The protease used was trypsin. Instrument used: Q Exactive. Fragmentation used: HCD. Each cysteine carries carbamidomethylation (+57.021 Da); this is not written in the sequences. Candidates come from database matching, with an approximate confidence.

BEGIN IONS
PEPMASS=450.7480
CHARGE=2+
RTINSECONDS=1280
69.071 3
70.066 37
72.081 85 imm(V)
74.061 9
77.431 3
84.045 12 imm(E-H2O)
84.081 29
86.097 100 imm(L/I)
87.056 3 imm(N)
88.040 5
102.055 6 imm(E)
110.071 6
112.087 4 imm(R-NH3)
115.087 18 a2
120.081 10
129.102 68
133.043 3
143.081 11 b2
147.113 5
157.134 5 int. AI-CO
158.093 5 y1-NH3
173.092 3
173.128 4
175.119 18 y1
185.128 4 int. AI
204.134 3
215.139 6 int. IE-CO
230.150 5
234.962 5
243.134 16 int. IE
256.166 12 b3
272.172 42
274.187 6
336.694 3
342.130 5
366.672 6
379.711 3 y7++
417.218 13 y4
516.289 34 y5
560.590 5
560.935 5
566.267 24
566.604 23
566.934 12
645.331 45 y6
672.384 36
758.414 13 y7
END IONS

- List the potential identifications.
  1. AAIEVNAGR (confidence 99%)